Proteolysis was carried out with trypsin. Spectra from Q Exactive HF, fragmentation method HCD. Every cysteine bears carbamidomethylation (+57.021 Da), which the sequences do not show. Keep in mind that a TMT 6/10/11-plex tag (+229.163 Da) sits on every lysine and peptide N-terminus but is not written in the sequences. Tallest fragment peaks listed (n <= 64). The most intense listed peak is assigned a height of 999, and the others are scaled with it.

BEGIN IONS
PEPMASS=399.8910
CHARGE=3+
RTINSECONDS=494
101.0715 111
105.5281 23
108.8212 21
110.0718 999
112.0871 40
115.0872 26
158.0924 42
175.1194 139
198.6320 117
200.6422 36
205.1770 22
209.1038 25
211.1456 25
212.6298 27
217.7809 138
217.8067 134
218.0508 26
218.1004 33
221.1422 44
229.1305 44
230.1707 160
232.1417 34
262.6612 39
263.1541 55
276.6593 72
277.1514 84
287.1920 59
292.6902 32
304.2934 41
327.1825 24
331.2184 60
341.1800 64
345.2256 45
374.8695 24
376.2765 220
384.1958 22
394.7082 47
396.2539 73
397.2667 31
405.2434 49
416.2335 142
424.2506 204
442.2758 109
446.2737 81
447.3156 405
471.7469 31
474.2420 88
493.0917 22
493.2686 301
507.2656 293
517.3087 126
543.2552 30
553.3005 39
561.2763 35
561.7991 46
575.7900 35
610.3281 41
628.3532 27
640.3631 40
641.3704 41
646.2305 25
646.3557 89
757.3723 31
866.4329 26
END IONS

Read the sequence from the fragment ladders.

Precursor (3+) at m/z 399.8910: neutral mass 1196.651 Da.

y ions, from the C-terminus, starting at water plus a proton (19.018):
y1 175.1194: +156.1016 = R
y ion 446.2737: +271.1543 = a stretch that the mass alone does not identify
y ion 517.3087: +71.0350 = A
y ion 646.3557: +129.0470 = E
Step from the final y ion to the whole peptide (MH+): 551.30 = a stretch that the mass alone does not identify

In the b series, reading runs from the N-terminus and begins at a proton (1.007):
b1 287.1920: +286.1847 = G with the terminal +229.16
b2 424.2506: +137.0586 = H

Across the two ladders, b 424.2506 to the complement of y 646.3557: 128.06 = Q

From these steps alone: GHQEA<gap 271.1543>R.

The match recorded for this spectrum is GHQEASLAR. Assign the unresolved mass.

- SLA: calculated 271.153, observed 271.1543
Calculated mass 1196.646 Da; observed 1196.651 Da.

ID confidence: very high
Matched peaks: Q immonium 101.0715 | H immonium 110.0718 | R-17 immonium 112.0871 | y_1-17 158.0924 | y_1 175.1194 | b_2^2 212.6298 | y_2-17 229.1305 | intact tag 230.1707 | b_3^2 276.6593 | b_1 287.1920 | b_4^2 341.1800 | a_2 396.2539 | b_2 424.2506 | y_4 446.2737 | y_5 517.3087 | y_6 646.3557